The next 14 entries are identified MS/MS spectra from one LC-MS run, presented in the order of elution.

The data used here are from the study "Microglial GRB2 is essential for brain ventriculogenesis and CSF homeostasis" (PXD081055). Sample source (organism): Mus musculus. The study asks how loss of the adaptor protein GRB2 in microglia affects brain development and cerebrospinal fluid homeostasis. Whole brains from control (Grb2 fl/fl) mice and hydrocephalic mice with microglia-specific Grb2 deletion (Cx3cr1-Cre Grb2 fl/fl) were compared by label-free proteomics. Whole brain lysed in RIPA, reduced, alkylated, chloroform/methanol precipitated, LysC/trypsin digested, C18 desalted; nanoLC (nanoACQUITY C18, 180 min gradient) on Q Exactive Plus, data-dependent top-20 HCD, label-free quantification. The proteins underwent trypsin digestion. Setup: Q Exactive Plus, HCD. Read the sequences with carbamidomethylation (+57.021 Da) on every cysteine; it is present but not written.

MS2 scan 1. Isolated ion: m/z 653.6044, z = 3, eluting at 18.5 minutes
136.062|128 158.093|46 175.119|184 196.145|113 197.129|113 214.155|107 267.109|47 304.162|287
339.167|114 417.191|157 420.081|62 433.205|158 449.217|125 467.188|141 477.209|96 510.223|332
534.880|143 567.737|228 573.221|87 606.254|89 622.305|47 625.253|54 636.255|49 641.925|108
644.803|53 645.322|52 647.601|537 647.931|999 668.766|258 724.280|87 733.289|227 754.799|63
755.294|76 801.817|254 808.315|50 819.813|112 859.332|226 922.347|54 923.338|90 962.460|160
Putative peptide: QLDHESDDADREDEER
Confidence: 0.99
Formula: C75H115N25O37
Backbone bonds with an ion: 11 of 15
Protein match: DmX-like protein 2 (Dmxl2, Q8BPN8)
Order taken from the database: Q1-L2, A9-D10, R11-D13
Ions assigned: 158.093 is y1-NH3, 175.119 is y1, 214.155 is a2, 267.109 is internal HE, 304.162 is y2, 339.167 is b3-H2O, 417.191 is y6^2, 433.205 is y3, 477.209 is b4-NH3, 510.223 is y8^2, 534.880 is y13^3, 567.737 is y9^2, 573.221 is y14^3, 606.254 is b5-NH3, 625.253 is y10^2, 647.601 is parent-H2O^3, 647.931 is parent-NH3^3, 668.766 is y11^2, 724.280 is y12-H2O^2, 733.289 is y12^2, 754.799 is b13-H2O^2, 755.294 is b13-NH3^2, 801.817 is y13^2, 808.315 is b7-NH3, 819.813 is b14-NH3^2, 859.332 is y14^2, 922.347 is b8-H2O, 923.338 is b8-NH3

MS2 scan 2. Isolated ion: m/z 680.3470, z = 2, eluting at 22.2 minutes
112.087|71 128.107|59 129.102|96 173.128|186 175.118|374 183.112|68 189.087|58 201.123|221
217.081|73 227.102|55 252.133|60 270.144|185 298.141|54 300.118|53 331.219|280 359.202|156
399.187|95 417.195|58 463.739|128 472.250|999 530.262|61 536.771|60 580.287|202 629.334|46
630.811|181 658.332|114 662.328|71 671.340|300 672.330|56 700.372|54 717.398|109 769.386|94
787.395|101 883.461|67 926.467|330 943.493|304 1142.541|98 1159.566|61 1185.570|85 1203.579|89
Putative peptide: VTSEPEAVSERR
Confidence: 0.99
Formula: C55H94N18O22
Backbone bonds with an ion: 7 of 11
Protein match: Microtubule-associated protein 2 (Map2, P20357)
Order taken from the database: P5-E6, A7-E10
Ions assigned: 112.087 is immonium R-NH3, 173.128 is a2, 175.118 is y1, 183.112 is b2-H2O, 189.087 is internal TS, 201.123 is b2, 217.081 is internal SE, 227.102 is internal EP, 270.144 is b3-H2O, 298.141 is internal PEA, 331.219 is y2, 359.202 is y6^2, 399.187 is b4-H2O, 417.195 is b4, 463.739 is y8-NH3^2, 472.250 is y8^2, 530.262 is y4-NH3, 536.771 is y9^2, 580.287 is y10^2, 629.334 is y5-NH3, 630.811 is y11^2, 671.340 is parent-H2O^2, 700.372 is y6-NH3, 717.398 is y6, 926.467 is y8-NH3, 943.493 is y8, 1142.541 is y10-NH3, 1159.566 is y10, 1185.570 is b11

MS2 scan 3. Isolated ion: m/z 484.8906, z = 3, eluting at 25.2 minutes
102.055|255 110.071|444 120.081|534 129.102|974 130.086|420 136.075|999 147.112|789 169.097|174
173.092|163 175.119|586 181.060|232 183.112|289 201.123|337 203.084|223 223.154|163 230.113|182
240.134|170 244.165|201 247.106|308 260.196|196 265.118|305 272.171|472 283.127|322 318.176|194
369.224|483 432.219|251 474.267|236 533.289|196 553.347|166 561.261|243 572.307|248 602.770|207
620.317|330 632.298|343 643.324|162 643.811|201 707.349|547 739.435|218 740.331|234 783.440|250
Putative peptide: EYSPAATTAENGGGK
Confidence: 0.90
Formula: C60H93N17O25
Backbone bonds with an ion: 5 of 14
Protein match: Sodium/potassium-transporting ATPase subunit alpha-2 (Atp1a2, Q6PIE5)
Order taken from the database: E1-T8
Ions assigned: 102.055 is a1, 129.102 is y1-H2O, 130.086 is y1-NH3, 136.075 is immonium Y, 147.112 is y1, 240.134 is internal PAA, 265.118 is a2, 318.176 is y4, 432.219 is y5, 561.261 is y6, 632.298 is y7

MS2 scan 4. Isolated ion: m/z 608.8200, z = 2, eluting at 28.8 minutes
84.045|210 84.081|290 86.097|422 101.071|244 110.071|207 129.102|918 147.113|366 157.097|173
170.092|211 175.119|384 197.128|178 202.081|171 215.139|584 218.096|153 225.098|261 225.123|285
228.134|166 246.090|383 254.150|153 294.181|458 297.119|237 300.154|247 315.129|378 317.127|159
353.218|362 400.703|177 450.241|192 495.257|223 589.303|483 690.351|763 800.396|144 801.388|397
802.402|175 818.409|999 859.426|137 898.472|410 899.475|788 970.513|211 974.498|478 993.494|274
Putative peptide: ELGVQTGQTQR
Confidence: 0.99
Formula: C49H85N17O19
Backbone bonds with an ion: 6 of 10
Protein match: Janus kinase and microtubule-interacting protein 1 (Jakmip1, Q8BVL9)
Order taken from the database: E1-L2, G7-Q10
Ions assigned: 84.045 is immonium E-H2O, 86.097 is immonium L/I, 101.071 is immonium Q, 129.102 is internal GV-CO, 157.097 is internal GV, 175.119 is y1, 215.139 is a2, 225.123 is b2-H2O, 228.134 is internal VQ, 300.154 is b3, 400.703 is y7-H2O^2, 450.241 is y8-H2O^2, 589.303 is y5, 690.351 is y6, 800.396 is y7-H2O, 801.388 is y7-NH3, 818.409 is y7, 899.475 is y8-H2O, 974.498 is y9

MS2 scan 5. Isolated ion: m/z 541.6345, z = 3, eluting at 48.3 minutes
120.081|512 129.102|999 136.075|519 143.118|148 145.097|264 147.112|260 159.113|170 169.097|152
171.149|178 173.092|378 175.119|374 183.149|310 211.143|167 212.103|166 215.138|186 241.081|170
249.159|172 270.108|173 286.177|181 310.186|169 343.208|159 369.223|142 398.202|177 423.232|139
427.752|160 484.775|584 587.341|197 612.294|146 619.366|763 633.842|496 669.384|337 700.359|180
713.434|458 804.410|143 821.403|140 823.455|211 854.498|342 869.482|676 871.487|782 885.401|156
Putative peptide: TAIAPGDKPQIQEVR
Confidence: 0.90
Formula: C70H119N21O23
Backbone bonds with an ion: 5 of 14
Protein match: Anion exchange protein 3 (Slc4a3, P16283)
Order taken from the database: T1-A2, P5-K8, P9-V14
Ions assigned: 145.097 is a2, 173.092 is b2, 175.119 is y1, 286.177 is b3, 633.842 is y11^2, 869.482 is y7

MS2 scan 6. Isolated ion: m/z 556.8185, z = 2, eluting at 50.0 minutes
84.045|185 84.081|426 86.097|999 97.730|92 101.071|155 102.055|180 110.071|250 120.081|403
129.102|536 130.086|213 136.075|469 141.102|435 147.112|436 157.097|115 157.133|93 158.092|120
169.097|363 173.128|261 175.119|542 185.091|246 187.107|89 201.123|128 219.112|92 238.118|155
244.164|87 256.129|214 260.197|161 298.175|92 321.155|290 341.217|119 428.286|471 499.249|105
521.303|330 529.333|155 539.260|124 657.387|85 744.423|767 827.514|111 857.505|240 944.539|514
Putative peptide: APSISQTPALK
Confidence: 0.99
Formula: C49H85N13O16
Backbone bonds with an ion: 9 of 10
Protein match: Phospholipase DDHD1 (Ddhd1, Q80YA3)
Order taken from the database: P8-A9
Ions assigned: 84.045 is immonium Q-NH3, 84.081 is immonium K-NH3, 86.097 is immonium L/I, 101.071 is immonium Q, 129.102 is y1-H2O, 130.086 is y1-NH3, 141.102 is a2, 147.112 is y1, 157.097 is internal PS-CO, 169.097 is b2, 173.128 is internal SI-CO, 185.091 is internal PS, 201.123 is internal SI, 238.118 is b3-H2O, 256.129 is b3, 260.197 is y2, 298.175 is internal PSI, 428.286 is y4, 521.303 is y10^2, 529.333 is y5, 657.387 is y6, 744.423 is y7, 857.505 is y8, 944.539 is y9

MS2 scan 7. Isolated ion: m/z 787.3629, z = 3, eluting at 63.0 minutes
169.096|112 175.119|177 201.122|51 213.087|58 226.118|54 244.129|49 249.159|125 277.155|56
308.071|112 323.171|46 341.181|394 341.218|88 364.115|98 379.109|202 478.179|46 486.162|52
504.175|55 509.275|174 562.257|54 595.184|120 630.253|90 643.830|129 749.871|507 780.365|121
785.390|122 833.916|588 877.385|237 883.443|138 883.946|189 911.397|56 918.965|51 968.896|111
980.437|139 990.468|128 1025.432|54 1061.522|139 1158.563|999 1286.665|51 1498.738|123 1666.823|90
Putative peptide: SEM(+15.99)CAVPAPDKPALSEEEVER
Confidence: 0.99
Formula: C97H158N26O38S2
Backbone bonds with an ion: 12 of 20
Protein match: Eukaryotic translation initiation factor 4 gamma 3 (Eif4g3, Q80XI3)
Order taken from the database: S1-M3, P9-D10, S15-E20
Ions assigned: 169.096 is internal PA, 175.119 is y1, 201.122 is internal LS, 213.087 is internal PD, 244.129 is internal DK, 308.071 is internal M(+15.99)C, 341.181 is internal PDK, 364.115 is b3, 379.109 is internal M(+15.99)CA, 478.179 is internal M(+15.99)CAV, 595.184 is b5, 630.253 is b6-CH4SO, 643.830 is y11^2, 749.871 is y13^2, 785.390 is y14^2, 833.916 is y15^2, 877.385 is y7, 883.443 is y16^2, 883.946 is y16^2+i, 918.965 is y17^2, 990.468 is y8, 1061.522 is y9, 1158.563 is y10, 1286.665 is y11, 1498.738 is y13, 1666.823 is y15

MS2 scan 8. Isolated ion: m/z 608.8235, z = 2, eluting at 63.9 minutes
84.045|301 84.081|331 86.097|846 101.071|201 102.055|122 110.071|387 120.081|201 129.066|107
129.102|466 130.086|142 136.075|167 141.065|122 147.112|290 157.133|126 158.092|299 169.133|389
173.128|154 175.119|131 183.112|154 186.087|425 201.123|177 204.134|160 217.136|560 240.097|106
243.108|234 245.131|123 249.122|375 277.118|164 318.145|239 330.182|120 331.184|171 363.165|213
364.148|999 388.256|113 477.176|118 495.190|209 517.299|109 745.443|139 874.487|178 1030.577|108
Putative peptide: VTEQEIEAIGK
Confidence: 0.99
Formula: C52H89N13O20
Backbone bonds with an ion: 5 of 10
Protein match: Deoxyhypusine hydroxylase (Dohh, Q99LN9)
Order taken from the database: V1-T2, E3-I6, A8-I9
Ions assigned: 84.045 is immonium E-H2O, 84.081 is immonium K-NH3, 86.097 is immonium L/I, 101.071 is immonium Q, 102.055 is immonium E, 129.102 is y1-H2O, 130.086 is y1-NH3, 147.112 is y1, 173.128 is a2, 183.112 is b2-H2O, 201.123 is b2, 204.134 is y2, 388.256 is y4, 517.299 is y5

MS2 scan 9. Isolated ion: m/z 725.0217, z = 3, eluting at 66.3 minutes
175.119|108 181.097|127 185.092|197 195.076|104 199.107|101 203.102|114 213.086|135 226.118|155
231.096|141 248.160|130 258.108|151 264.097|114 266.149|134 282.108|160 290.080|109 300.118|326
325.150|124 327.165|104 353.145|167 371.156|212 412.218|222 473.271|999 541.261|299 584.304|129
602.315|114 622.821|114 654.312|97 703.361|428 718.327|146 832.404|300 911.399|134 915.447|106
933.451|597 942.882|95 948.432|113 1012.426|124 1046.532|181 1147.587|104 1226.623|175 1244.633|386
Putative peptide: ETSAPSVQEPTLTETEPQTK
Confidence: 0.99
Formula: C91H149N23O38
Backbone bonds with an ion: 10 of 19
Protein match: Microtubule-associated protein 2 (Map2, P20357)
Order taken from the database: E1-T2, S3-E9, P17-Q18, T19-K20
Ions assigned: 181.097 is internal PT-H2O, 185.092 is internal PS, 199.107 is internal PT, 203.102 is a2, 213.086 is b2-H2O, 226.118 is internal PQ, 231.096 is b2, 248.160 is y2, 258.108 is internal QE, 300.118 is b3-H2O, 327.165 is internal PQT, 371.156 is b4-H2O, 412.218 is internal PSVQ, 473.271 is y4, 541.261 is internal PSVQE, 584.304 is y5-H2O, 602.315 is y5, 622.821 is y11^2, 654.312 is b7-H2O, 703.361 is y6, 832.404 is y7, 915.447 is y8-H2O, 933.451 is y8, 1046.532 is y9, 1147.587 is y10, 1226.623 is y11-H2O, 1244.633 is y11

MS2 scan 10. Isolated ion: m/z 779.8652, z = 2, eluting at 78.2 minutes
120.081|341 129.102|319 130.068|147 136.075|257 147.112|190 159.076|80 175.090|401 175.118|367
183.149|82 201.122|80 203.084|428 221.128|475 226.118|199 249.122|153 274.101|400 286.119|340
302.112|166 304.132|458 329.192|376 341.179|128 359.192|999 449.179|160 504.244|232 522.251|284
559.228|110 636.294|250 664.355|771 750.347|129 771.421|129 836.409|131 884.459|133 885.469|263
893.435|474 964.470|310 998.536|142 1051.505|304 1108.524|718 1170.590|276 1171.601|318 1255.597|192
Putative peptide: MATFGSAGSINYPDK
Confidence: 0.99
Formula: C68H103N17O23S
Backbone bonds with an ion: 11 of 14
Protein match: SLIT-ROBO Rho GTPase-activating protein 3 (Srgap3, Q812A2)
Order taken from the database: M1-A2, S9-I10, P13-D14
Ions assigned: 120.081 is immonium F, 129.102 is y1-H2O, 136.075 is immonium Y, 147.112 is y1, 159.076 is internal SA, 175.090 is a2, 201.122 is internal SI, 203.084 is b2, 221.128 is internal TF-CO, 249.122 is internal TF, 286.119 is b3-H2O, 304.132 is b3, 341.179 is y3-H2O, 359.192 is y3, 504.244 is y4-H2O, 522.251 is y4, 636.294 is y5, 836.409 is y7, 893.435 is y8, 964.470 is y9, 1051.505 is y10, 1108.524 is y11, 1255.597 is y12

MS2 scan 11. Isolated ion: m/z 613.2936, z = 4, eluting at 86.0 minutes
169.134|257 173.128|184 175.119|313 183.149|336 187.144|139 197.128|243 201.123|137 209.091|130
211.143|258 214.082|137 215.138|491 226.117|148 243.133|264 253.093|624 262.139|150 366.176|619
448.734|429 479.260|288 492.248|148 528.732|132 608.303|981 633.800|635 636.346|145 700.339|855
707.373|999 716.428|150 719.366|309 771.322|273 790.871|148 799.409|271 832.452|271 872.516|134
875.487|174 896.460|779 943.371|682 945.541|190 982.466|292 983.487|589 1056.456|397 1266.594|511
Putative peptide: DHIIEVVGSSM(+15.99)PLIGDHQDEDK
Confidence: 0.90
Formula: C103H164N28O39S
Backbone bonds with an ion: 10 of 21
Protein match: Synapsin-1 (Syn1, O88935)
Order taken from the database: D1-H2, V7-M11, P12-L13, G15-D16, H17-E20, D21-K22
Ions assigned: 183.149 is internal PL-CO, 211.143 is internal PL, 215.138 is internal IE-CO, 243.133 is internal IE, 253.093 is b2, 262.139 is y2, 366.176 is b3, 479.260 is b4, 528.732 is y9^2, 608.303 is b5, 633.800 is y11^2, 707.373 is b6, 771.322 is y6, 943.371 is y8, 1056.456 is y9, 1266.594 is y11

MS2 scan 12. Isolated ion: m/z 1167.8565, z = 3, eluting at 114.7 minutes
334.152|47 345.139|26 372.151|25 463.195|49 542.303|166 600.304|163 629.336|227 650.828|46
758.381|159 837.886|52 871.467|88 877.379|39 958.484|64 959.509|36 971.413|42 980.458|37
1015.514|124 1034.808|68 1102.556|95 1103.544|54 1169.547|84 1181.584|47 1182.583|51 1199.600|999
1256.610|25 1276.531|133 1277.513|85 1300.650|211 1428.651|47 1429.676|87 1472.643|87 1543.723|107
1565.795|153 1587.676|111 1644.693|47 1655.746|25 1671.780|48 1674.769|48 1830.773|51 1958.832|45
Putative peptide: SFADENNVFHDPVDGWQNETPSGSLESPAQAR
Confidence: 0.99
Formula: C150H217N43O55
Backbone bonds with an ion: 17 of 31
Order taken from the database: S1-V8, F9-D11, P12-V13, P28-R32
Ions assigned: 345.139 is internal NET, 372.151 is internal QNE, 542.303 is y5, 600.304 is y12^2, 629.336 is y6, 650.828 is y13^2, 758.381 is y7, 871.467 is y8, 877.379 is b8, 958.484 is y9, 971.413 is b17-NH3^2, 1015.514 is y10, 1102.556 is y11, 1181.584 is y12-H2O, 1182.583 is y12-NH3, 1199.600 is y12, 1276.531 is b11, 1300.650 is y13, 1429.676 is y14, 1472.643 is b13, 1543.723 is y15, 1587.676 is b14, 1644.693 is b15, 1671.780 is y16, 1830.773 is b16, 1958.832 is b17

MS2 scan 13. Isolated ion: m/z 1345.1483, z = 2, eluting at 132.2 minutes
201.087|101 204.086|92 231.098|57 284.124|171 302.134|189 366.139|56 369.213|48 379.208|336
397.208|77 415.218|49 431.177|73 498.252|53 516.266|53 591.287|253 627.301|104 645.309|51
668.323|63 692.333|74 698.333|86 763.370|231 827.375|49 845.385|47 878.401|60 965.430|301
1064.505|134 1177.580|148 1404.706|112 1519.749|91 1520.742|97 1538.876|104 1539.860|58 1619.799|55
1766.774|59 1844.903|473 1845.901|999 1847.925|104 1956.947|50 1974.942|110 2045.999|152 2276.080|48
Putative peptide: AETITEAEPEVDNLLVSDATPDGFR
Confidence: 0.99
Formula: C115H181N29O45
Backbone bonds with an ion: 16 of 24
Protein match: Tenascin (Tnc, Q80YX1)
Order taken from the database: A1-E2, A7-E8, P9-V11, N13-L14, P21-D22, G23-R25
Ions assigned: 201.087 is b2, 231.098 is internal ET, 284.124 is b3-H2O, 302.134 is b3, 379.208 is y3, 397.208 is b4-H2O, 415.218 is b4, 431.177 is internal TEAE, 498.252 is b5-H2O, 516.266 is b5, 591.287 is y5, 627.301 is b6-H2O, 645.309 is b6, 668.323 is internal PEVDNL, 692.333 is y6, 698.333 is b7-H2O, 763.370 is y7, 827.375 is b8-H2O, 845.385 is b8, 878.401 is y8, 965.430 is y9, 1064.505 is y10, 1177.580 is y11, 1404.706 is y13, 1519.749 is y14, 1520.742 is y14+i, 1844.903 is y17, 1845.901 is y17+i

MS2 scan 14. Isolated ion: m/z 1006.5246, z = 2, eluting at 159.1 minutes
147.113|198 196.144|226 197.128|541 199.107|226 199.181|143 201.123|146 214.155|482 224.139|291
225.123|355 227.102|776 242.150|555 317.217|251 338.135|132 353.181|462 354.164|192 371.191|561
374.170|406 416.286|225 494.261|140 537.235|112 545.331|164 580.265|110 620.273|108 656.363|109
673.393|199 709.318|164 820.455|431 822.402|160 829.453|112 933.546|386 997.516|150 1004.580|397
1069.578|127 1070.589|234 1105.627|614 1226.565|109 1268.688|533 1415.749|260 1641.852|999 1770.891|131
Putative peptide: QLEPEFYTALFQEVGLK
Confidence: 0.99
Formula: C95H142N20O28
Backbone bonds with an ion: 13 of 16
Protein match: Ral GTPase-activating protein subunit beta (Ralgapb, Q8BQZ4)
Order taken from the database: Q1-L2, P4-E5, G15-L16
Ions assigned: 147.113 is y1, 199.107 is internal EP-CO, 214.155 is a2, 224.139 is b2-H2O, 225.123 is b2-NH3, 227.102 is internal EP, 242.150 is b2, 317.217 is y3, 353.181 is b3-H2O, 354.164 is b3-NH3, 371.191 is b3, 374.170 is internal PEF, 416.286 is y4, 537.235 is internal PEFY, 545.331 is y5, 580.265 is b5-NH3, 656.363 is y6-NH3, 673.393 is y6, 709.318 is internal PEFYTA, 820.455 is y7, 933.546 is y8, 997.516 is parent-H2O^2, 1004.580 is y9, 1105.627 is y10, 1268.688 is y11, 1415.749 is y12, 1641.852 is y14, 1770.891 is y15